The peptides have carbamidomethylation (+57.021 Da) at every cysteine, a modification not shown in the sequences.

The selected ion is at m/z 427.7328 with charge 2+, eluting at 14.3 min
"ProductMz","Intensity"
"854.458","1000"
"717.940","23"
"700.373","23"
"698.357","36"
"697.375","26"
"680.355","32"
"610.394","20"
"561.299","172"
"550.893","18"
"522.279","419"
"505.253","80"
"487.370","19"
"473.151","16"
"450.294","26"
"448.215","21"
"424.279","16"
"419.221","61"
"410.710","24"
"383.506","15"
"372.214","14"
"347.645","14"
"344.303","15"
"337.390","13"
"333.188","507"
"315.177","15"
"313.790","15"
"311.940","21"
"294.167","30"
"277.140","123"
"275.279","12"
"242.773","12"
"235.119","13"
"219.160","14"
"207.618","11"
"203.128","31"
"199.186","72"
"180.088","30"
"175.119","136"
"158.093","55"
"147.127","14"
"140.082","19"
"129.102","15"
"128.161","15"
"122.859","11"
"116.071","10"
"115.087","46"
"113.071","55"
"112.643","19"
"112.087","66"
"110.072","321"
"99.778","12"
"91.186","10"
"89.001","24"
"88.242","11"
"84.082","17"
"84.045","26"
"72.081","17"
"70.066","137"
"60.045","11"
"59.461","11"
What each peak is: 175.119: y1 +R, 333.188: y3 +TG, 448.215: y4 +D, 561.299: y5 +L, 294.167: b2 +HR, 522.279: b4 +LD, 158.093: y1-NH3, 315.177: y3-H2O, 700.373: y6-NH3, 277.140: b2-NH3, 505.253: b4-NH3, 419.221: p-NH3^2+, 854.458: p, 110.072: imm H, 112.087: imm R-NH3
Assignment: HRLDTGR (99%)
PTMs: none
Error: -0.9 ppm
Matched intensity: 74%
Backbone bonds with an ion: 4 of 6
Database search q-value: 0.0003
Neutral mass: 853.451 Da
Residues the ladder does not order: H1-R2, T5-G6

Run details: The sample was prepared from Schistosoma mansoni. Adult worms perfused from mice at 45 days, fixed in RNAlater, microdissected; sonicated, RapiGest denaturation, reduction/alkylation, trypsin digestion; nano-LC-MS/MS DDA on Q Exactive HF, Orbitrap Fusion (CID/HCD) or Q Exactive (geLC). Sample conditions: material: esophageal fragment; time: adult, 45 days after mouse infection. Enzymatic digestion was performed using trypsin.